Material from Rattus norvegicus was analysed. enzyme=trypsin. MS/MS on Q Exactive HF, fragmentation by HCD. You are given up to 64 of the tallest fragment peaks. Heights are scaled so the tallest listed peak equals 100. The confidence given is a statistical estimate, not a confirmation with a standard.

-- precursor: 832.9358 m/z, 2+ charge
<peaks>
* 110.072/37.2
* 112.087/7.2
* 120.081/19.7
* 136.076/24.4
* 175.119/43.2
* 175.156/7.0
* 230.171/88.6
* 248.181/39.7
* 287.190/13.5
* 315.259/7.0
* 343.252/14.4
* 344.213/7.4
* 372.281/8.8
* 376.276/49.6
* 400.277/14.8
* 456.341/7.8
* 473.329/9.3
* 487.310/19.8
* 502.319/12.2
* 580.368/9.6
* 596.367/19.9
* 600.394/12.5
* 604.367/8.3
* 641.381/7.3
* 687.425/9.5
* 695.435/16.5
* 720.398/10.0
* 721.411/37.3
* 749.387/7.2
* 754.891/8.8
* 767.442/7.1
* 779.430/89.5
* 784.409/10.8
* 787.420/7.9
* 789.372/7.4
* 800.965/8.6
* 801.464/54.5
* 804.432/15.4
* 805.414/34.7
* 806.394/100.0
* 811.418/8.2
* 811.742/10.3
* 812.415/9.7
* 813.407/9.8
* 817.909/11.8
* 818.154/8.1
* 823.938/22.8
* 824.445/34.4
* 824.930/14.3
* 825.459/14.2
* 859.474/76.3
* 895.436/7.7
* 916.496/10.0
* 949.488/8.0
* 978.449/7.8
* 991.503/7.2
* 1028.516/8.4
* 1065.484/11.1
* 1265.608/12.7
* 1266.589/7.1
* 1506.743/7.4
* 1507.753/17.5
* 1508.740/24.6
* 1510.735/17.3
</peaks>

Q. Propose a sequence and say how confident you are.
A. (+229.16)-GLSISGN(+0.98)GPC(+57.02)LGFR (99%)

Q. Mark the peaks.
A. Imm-R-NH3 (112.087) | Imm-F (120.081) | y1 (175.119) | intact tag (230.171) | b1 (287.190) | a2 (372.281) | b2 (400.277) | b3 (487.310) | b4 (600.394) | b5 (687.425) | y7-NH3 (789.372) | y7 (806.394) | precursor-H2O^2+ (823.938) | precursor-H2O^2+ M+1 (824.445) | b7 (859.474) | b8 (916.496) | y9 (978.449) | y10 (1065.484) | y12 (1265.608)

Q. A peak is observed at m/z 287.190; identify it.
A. The annotation at m/z 287.190 is b1, which stands for the first residue (G), charge 1+.

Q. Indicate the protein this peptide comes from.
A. Long-chain-fatty-acid--CoA ligase 6 (Acsl6, P33124), residues 99 to 112.

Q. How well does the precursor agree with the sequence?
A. The theoretical value, m/z 832.9350, yields a relative error of +0.9 ppm.

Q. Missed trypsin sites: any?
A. There are none.